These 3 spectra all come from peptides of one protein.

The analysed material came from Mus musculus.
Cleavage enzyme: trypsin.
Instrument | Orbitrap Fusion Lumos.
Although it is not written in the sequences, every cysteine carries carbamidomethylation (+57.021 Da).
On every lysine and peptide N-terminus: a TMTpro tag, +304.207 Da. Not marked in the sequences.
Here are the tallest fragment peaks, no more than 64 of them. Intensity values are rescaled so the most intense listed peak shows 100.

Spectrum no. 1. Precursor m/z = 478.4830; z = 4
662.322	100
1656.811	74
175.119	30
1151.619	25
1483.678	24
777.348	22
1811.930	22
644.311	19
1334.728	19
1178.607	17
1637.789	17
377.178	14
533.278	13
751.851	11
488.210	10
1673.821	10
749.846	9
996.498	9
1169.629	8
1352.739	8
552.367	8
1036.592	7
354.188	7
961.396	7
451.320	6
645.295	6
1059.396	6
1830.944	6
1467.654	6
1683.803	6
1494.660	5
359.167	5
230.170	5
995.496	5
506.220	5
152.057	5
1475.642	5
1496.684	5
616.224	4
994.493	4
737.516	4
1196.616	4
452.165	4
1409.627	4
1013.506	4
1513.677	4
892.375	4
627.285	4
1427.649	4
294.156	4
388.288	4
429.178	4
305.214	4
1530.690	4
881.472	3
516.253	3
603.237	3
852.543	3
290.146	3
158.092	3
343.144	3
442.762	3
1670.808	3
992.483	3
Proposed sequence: KDS[Phospho]DDERSDR
Est. probability: 99%
Not ruled out: none
Peak identities:
y1: 175.119
y2: 290.146
y3: 377.178
y4: 533.278
y5: 662.322
y6: 777.348
y7: 892.375
b1: 737.516
b2: 852.543
y1-NH3: 158.092
y3-H2O: 359.167
y4-NH3: 516.253
y5-H2O: 644.311
y5-NH3: 645.295
y8-H3PO4: 961.396
b4-H3PO4: 1036.592
b5-H3PO4: 1151.619
internal-DERS: 488.210
cleaved tag: 305.214

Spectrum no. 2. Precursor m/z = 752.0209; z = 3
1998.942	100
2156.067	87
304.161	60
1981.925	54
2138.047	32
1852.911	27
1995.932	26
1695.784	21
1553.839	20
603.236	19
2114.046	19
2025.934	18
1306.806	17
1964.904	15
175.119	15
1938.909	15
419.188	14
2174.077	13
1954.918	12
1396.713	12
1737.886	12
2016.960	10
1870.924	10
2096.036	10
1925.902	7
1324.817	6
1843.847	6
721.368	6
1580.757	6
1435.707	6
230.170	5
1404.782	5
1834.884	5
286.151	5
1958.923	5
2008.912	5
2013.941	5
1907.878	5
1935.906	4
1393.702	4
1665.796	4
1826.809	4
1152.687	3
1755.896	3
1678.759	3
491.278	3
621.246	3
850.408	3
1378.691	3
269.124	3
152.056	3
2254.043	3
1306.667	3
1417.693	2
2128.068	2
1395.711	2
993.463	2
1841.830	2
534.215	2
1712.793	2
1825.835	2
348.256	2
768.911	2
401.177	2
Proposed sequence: GETEERKDS[Phospho]DDER
Est. probability: 99%
Not ruled out: none
Peak identities:
y1: 175.119
y2: 304.161
y3: 419.188
y4: 534.215
b2: 491.278
b4: 721.368
b5: 850.408
b8: 1553.839
y2-H2O: 286.151
y3-H2O: 401.177
y5-H3PO4: 603.236
y8-H3PO4: 1306.667
y9-H3PO4: 1435.707
y11-H3PO4: 1665.796
b8-NH3++: 768.911
b10-H3PO4: 1737.886
b11-H3PO4: 1852.911
prec: 2254.043

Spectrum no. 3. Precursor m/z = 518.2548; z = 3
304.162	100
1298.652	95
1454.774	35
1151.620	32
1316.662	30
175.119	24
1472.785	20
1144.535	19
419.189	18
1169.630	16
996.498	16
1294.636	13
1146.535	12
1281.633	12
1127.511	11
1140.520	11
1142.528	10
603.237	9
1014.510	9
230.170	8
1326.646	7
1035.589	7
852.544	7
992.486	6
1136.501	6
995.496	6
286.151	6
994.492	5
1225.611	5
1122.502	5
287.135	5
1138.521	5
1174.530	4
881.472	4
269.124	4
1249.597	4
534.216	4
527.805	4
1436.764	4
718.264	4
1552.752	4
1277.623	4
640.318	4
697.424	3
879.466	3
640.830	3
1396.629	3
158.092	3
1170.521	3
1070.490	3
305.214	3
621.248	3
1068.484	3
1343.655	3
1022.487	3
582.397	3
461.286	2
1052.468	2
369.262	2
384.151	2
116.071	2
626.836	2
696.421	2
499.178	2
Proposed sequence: KDS[Phospho]DDER
Est. probability: 99%
Not ruled out: none
Peak identities:
y1: 175.119
y2: 304.162
y3: 419.189
y4: 534.216
b1++: 369.262
b2: 852.544
b5: 1249.597
y1-NH3: 158.092
y2-H2O: 286.151
y2-NH3: 287.135
y5-H3PO4: 603.237
y6-H3PO4: 718.264
b3-H3PO4++: 461.286
b5-H3PO4: 1151.620
b6-H3PO4++: 640.830
prec: 1552.752
cleaved tag: 305.214

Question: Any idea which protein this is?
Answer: GTPase-activating protein and VPS9 domain-containing protein 1 (Gapvd1, Q6PAR5).

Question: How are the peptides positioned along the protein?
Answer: GETEERKDSDDER (956-968), KDSDDER (962-968), KDSDDERSDR (962-971).

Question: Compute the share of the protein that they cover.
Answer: 16 of the 1458 residues, or 1%.